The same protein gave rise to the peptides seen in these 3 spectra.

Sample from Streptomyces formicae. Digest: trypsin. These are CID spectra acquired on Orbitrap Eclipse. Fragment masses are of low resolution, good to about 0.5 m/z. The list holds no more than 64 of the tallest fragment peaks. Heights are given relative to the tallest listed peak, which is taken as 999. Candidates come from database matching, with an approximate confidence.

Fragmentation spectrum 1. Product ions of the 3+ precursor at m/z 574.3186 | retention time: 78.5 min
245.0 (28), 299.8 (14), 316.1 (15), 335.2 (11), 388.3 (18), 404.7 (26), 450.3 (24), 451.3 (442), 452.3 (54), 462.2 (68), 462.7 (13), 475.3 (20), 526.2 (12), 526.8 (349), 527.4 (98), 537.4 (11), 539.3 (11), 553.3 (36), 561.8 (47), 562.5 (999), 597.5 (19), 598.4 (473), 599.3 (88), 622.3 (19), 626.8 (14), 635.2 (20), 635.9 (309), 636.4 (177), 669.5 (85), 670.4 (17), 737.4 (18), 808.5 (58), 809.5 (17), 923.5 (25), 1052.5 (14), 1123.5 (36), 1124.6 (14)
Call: [TMTpro]-AVFDADEAFK[TMTpro]
How sure: 99%
What each peak is: [(404.7, "b5++"), (451.3, "y1"), (452.3, "y1 13C"), (462.2, "b6++"), (475.3, "b2"), (526.8, "b7++"), (553.3, "b8-H2O++"), (562.5, "b8++"), (598.4, "y2"), (599.3, "y2 13C"), (635.9, "b9++"), (669.5, "y3"), (670.4, "y3 13C"), (737.4, "b4"), (808.5, "b5"), (809.5, "b5 13C"), (923.5, "b6"), (1052.5, "b7"), (1123.5, "b8"), (1124.6, "b8 13C")]

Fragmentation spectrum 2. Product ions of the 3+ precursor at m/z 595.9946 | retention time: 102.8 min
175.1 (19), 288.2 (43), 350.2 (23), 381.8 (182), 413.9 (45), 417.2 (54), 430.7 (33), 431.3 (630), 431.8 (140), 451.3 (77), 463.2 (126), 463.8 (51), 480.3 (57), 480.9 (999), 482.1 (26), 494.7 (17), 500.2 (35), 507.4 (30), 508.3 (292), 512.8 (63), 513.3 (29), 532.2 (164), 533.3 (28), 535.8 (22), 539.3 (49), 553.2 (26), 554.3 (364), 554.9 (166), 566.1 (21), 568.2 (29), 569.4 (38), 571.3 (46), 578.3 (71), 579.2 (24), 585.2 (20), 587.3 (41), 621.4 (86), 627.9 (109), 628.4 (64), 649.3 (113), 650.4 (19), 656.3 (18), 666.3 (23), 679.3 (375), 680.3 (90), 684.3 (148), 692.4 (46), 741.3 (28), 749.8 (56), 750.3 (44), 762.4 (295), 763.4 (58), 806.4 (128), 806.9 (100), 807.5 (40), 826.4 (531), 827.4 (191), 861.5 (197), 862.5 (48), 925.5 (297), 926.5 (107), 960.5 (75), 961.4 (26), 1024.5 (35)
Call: [TMTpro]-SEGALVVFFDEIR
How sure: 99%
What each peak is: [(175.1, "y1"), (288.2, "y2"), (381.8, "b5++"), (413.9, "y6++"), (417.2, "y3"), (431.3, "b6++"), (463.2, "y7++"), (480.9, "b7++"), (512.8, "y8++"), (532.2, "y4"), (533.3, "y4 13C"), (554.3, "b8++"), (569.4, "y9++"), (578.3, "b3"), (579.2, "b3 13C"), (621.4, "a4"), (627.9, "b9++"), (649.3, "b4"), (650.4, "b4 13C"), (679.3, "y5"), (680.3, "y5 13C"), (762.4, "b5"), (763.4, "b5 13C"), (806.4, "b12++"), (826.4, "y6"), (827.4, "y6 13C"), (861.5, "b6"), (862.5, "b6 13C"), (925.5, "y7"), (926.5, "y7 13C"), (960.5, "b7"), (961.4, "b7 13C"), (1024.5, "y8")]

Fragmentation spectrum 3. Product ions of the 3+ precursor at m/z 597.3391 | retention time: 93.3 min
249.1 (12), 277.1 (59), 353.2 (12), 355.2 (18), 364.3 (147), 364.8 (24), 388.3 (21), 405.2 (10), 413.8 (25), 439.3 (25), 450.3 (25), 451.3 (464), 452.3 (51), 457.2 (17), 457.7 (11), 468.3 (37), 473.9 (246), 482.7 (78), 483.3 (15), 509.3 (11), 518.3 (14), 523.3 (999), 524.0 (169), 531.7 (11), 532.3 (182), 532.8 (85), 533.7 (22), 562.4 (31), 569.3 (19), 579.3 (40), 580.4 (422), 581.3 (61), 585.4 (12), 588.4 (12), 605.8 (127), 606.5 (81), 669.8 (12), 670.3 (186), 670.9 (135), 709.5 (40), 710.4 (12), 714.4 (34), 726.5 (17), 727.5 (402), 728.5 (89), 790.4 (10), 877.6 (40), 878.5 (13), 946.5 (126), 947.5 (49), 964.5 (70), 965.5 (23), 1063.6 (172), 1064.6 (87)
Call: [TMTpro]-VYFYSVFEK[TMTpro]
How sure: 99%
What each peak is: [(364.3, "y3++"), (413.8, "y4++"), (439.3, "b4++"), (451.3, "y1"), (452.3, "y1 13C"), (473.9, "b5-H2O++"), (482.7, "b5++"), (523.3, "b6-H2O++"), (532.3, "b6++"), (562.4, "y2-H2O"), (580.4, "y2"), (581.3, "y2 13C"), (605.8, "b7++"), (670.3, "b8++"), (709.5, "y3-H2O"), (710.4, "y3-H2O 13C"), (714.4, "b3"), (727.5, "y3"), (728.5, "y3 13C"), (877.6, "b4"), (878.5, "b4 13C"), (946.5, "b5-H2O"), (947.5, "b5-H2O 13C"), (964.5, "b5"), (965.5, "b5 13C"), (1063.6, "b6"), (1064.6, "b6 13C")]

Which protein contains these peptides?
Arginine--tRNA ligase (argS, A0A291QCZ5).

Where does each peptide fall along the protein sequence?
AVFDADEAFK (208-217), VYFYSVFEK (247-255), SEGALVVFFDEIR (291-303).

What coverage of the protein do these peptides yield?
The protein has 587 residues and they cover 32 of them (5%).